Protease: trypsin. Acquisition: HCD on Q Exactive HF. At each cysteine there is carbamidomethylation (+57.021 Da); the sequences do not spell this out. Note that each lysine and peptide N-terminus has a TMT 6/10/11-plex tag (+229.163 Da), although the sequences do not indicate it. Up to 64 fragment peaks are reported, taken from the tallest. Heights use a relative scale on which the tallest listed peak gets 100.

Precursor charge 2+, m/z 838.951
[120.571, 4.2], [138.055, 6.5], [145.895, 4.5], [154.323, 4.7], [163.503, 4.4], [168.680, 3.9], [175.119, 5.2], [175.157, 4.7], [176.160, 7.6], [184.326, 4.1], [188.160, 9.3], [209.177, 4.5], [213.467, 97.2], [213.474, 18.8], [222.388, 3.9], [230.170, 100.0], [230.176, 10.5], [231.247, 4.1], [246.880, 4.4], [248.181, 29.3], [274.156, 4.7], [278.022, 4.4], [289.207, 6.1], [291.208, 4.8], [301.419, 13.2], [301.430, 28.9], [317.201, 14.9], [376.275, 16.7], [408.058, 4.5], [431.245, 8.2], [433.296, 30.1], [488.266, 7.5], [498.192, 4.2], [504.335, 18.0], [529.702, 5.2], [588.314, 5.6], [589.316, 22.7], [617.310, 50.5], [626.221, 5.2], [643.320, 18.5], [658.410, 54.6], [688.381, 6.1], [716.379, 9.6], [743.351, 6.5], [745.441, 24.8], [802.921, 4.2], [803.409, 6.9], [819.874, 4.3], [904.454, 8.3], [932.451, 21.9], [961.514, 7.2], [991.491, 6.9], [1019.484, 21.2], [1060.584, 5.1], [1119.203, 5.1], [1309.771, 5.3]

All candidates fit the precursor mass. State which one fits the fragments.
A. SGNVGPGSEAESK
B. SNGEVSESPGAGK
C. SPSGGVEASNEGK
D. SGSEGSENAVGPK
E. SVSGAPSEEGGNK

The answer is B. Matched b and y ions per candidate: 3 for A, 15 for B, 3 for C, 2 for D and 2 for E.

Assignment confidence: 99%
Marked peaks:
| m/z | ion |
|---|---|
| 230.170 | tag ion |
| 289.207 | a1+ |
| 317.201 | b1+ |
| 376.275 | y1+ |
| 431.245 | b2+ |
| 433.296 | y2+ |
| 488.266 | b3+ |
| 504.335 | y3+ |
| 589.316 | a4+ |
| 617.310 | b4+ |
| 658.410 | y5+ |
| 688.381 | a5+ |
| 716.379 | b5+ |
| 745.441 | y6+ |
| 803.409 | b6+ |
| 904.454 | a7+ |
| 932.451 | b7+ |
| 961.514 | y8+ |
| 991.491 | a8+ |
| 1019.484 | b8+ |
| 1060.584 | y9+ |